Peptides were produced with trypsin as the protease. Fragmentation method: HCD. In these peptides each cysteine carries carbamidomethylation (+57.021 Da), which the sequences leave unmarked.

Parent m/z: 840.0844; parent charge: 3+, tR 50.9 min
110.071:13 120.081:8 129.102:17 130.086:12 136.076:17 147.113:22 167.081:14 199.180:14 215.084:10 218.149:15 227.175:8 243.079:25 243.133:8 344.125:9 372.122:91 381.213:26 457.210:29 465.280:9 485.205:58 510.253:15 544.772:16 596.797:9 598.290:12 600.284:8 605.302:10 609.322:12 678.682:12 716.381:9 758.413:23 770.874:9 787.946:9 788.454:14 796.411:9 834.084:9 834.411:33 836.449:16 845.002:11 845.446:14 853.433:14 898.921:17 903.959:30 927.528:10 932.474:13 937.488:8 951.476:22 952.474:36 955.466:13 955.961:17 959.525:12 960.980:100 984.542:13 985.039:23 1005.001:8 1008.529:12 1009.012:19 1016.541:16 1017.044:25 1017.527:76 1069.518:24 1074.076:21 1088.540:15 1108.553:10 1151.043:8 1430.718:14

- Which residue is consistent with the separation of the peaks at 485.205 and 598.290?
  Gap 113.085: leucine or isoleucine (L/I), residue mass 113.084.

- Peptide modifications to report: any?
  Yes, list cyclisation to pyroglutamate on the N-terminus.

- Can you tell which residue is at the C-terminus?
  K, lysine.

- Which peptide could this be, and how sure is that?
  [Gln->pyro-Glu]-QMELLNTNSRFLHDNIVEYAK (prob. 99%)

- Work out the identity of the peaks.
  960.980: y16++
372.122: b3
1017.527: y17++
485.205: b4
952.474: y16-NH3++
834.411: p-NH3+++
903.959: y15++
457.210: a4
381.213: y3
243.079: b2
1069.518: b18++
951.476: y8
147.113: y1
1009.012: y17-NH3++
898.921: b15++
129.102: y1-H2O
955.961: b16++ isotope
136.076: immonium Y
836.449: y7
544.772: y9++
510.253: y4
218.149: y2
1088.540: y9
853.433: y14++
199.180: int(LL-CO)
1430.718: b12
110.071: immonium H
955.466: b16++
130.086: y1-NH3
609.322: y5
598.290: b5
215.084: a2
796.411: y13++
716.381: y18+++
834.084: p-H2O+++
344.125: a3
227.175: int(LL)
1005.001: b17++
243.133: int(EL)
120.081: immonium F
1151.043: b19++